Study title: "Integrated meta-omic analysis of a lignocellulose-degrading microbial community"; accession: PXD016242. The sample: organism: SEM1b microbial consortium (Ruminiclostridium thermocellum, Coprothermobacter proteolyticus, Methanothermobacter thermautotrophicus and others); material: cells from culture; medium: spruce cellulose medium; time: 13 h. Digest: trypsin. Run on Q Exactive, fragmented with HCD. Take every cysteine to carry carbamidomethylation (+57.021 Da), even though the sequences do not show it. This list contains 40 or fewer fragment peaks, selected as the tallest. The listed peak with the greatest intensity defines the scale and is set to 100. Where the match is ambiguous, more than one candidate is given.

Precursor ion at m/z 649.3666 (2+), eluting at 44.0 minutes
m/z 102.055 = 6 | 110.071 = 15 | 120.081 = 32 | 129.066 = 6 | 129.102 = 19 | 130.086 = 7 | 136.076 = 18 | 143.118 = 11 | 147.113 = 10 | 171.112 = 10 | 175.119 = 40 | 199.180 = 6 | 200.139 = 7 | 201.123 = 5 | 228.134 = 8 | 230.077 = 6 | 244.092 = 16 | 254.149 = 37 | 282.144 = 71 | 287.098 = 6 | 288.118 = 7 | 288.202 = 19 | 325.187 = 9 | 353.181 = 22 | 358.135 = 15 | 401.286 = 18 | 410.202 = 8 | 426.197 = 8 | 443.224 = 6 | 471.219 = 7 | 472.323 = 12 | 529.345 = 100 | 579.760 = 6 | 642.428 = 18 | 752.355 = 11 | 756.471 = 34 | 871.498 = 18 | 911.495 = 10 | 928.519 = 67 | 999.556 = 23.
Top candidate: QAVAGDNIGALLR
Chance of being right: 98%
Calculated mass: 1296.7150 Da; Explained intensity: 74%; Bond coverage: 10 of 12; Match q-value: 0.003; From protein: Elongation factor Tu (tuf, A3DJ00); Order not fixed by the main ion series: Q1-V3
Fragment matches:
129.066	int AG
143.118	int AV-CO
171.112	int AV
175.119	y1+
200.139	int NI-CO
228.134	int NI
230.077	int DN
244.092	int AGD
282.144	b3-NH3+
287.098	int GDN
288.202	y2+
353.181	b4-NH3+
358.135	int AGDN
401.286	y3+
410.202	b5-NH3+
472.323	y4+
529.345	y5+
642.428	y6+
752.355	b8-NH3+
756.471	y7+
871.498	y8+
911.495	y9-NH3+
928.519	y9+
999.556	y10+